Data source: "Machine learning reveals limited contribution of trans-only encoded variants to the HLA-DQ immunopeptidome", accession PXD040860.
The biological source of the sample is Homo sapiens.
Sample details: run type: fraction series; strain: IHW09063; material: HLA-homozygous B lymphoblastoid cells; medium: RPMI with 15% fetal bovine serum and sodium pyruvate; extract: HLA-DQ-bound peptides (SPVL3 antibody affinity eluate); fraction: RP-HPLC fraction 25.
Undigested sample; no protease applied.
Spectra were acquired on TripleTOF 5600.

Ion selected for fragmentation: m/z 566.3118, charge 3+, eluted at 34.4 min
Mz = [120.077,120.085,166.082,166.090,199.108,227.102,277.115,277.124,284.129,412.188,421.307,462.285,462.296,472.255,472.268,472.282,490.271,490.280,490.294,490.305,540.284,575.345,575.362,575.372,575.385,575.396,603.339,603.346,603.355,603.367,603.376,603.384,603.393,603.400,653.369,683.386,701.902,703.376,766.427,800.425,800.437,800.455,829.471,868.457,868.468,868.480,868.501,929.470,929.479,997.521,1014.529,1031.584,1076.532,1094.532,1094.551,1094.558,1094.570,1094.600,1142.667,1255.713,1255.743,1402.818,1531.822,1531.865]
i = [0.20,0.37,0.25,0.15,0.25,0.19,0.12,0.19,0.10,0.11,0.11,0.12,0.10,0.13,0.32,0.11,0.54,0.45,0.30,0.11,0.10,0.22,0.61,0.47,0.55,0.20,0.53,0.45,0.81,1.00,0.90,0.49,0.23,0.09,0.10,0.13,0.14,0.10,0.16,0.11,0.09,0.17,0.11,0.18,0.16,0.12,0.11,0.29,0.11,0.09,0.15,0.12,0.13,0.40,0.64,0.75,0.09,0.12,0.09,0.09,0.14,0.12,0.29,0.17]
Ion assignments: 120.077 = b2-NH3++; 166.090 = y1; 277.115 = y2-H2O; 284.129 = int(PEG); 412.188 = int(PEGQ); 462.285 = a4; 472.268 = b4-H2O; 490.271 = y8-H2O++; 490.280 = b4; 540.284 = int(PEGQK); 575.372 = a5; 603.367 = b5; 653.369 = int(PEGQKL); 683.386 = y5; 701.902 = b12++; 766.427 = b13++; 829.471 = b7; 868.457 = y7; 868.468 = b8-H2O; 997.521 = y8; 1014.529 = b9; 1076.532 = y9-H2O; 1094.551 = y9; 1142.667 = b10; 1255.713 = b11; 1402.818 = b12; 1531.822 = b13
Matches:
1. RVFSIPEGQKLFEF (very high)
Modifications: none | Formula: C81H121N19O21 | Matched intensity: 38% | Backbone bonds with an ion: 9 of 13 | Precursor neutral mass: 1695.914 Da